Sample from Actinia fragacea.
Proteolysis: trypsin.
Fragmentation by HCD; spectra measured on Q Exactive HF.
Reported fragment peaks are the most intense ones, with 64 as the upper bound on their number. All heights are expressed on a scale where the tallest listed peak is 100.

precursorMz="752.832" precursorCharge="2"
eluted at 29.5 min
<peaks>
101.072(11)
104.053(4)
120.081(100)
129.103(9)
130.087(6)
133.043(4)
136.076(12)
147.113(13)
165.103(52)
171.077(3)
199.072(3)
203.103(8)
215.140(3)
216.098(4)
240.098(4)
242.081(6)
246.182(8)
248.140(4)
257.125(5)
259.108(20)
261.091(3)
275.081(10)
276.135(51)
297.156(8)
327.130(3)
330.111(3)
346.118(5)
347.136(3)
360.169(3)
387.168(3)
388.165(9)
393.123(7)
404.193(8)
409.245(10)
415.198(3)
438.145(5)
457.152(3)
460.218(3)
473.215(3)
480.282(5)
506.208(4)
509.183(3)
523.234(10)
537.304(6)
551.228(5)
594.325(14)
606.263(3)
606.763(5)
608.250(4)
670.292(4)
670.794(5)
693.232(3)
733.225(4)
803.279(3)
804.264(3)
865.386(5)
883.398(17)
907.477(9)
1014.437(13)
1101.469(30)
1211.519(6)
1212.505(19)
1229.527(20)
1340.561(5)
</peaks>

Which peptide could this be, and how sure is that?
FQQSMEC(cam)GGAYVK
Match confidence: 0.99

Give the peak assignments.
147.113 y1, 246.182 y2, 409.245 y3, 480.282 y4, 537.304 y5, 594.325 y6, 883.398 y8, 1014.437 y9, 1101.469 y10, 1229.527 y11, 276.135 b2, 404.193 b3, 129.103 y1-H2O, 130.087 y1-NH3, 865.386 y8-H2O, 1211.519 y11-H2O, 1212.505 y11-NH3, 606.263 y11-H2O++, 670.292 y12-H2O++, 259.108 b2-NH3, 387.168 b3-NH3, 473.215 b4-H2O, 248.140 a2, 216.098 int(QS), 257.125 int(QQ), 261.091 int(ME), 275.081 int(C(cam)GG), 346.118 int(C(cam)GGA), 347.136 int(QSM), 101.072 imm(Q), 104.053 imm(M), 120.081 imm(F), 133.043 imm(C(cam)), 136.076 imm(Y), 606.763 y11-H2O++ iso1, 670.794 y12-H2O++ iso1